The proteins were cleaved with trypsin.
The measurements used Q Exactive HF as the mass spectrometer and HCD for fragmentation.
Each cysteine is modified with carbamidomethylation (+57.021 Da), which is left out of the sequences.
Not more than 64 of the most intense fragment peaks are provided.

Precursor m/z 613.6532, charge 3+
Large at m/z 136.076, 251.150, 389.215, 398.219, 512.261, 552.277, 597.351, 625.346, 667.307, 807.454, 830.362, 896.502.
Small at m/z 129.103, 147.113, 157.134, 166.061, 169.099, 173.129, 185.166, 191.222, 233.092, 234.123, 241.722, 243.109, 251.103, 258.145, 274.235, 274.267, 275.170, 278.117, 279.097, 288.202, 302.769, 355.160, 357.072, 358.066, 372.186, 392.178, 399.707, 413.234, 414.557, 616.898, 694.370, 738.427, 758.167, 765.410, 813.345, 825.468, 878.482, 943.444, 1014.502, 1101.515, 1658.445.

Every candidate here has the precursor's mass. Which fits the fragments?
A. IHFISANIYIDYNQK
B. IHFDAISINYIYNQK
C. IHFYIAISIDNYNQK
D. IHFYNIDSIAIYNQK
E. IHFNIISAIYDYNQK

Answer: E
Ion types: b and y; matched: 9 for A, 6 for B, 6 for C, 6 for D and 17 for E.

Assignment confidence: confident
Annotation:
| m/z | ion |
|---|---|
| 147.113 | y1 |
| 275.170 | y2 |
| 389.215 | y3 |
| 552.277 | y4 |
| 667.307 | y5 |
| 830.362 | y6 |
| 943.444 | y7 |
| 1014.502 | y8 |
| 1101.515 | y9 |
| 251.150 | b2 |
| 398.219 | b3 |
| 512.261 | b4 |
| 625.346 | b5 |
| 738.427 | b6 |
| 825.468 | b7 |
| 413.234 | b7^2 |
| 896.502 | b8 |
| 129.103 | y1-H2O |
| 258.145 | y2-NH3 |
| 372.186 | y3-NH3 |
| 813.345 | y6-NH3 |
| 807.454 | b7-H2O |
| 878.482 | b8-H2O |
| 597.351 | a5 |
| 243.109 | int NQ |
| 251.103 | int YD-CO |
| 279.097 | int YD |
| 392.178 | int IYD |
| 136.076 | imm(Y) |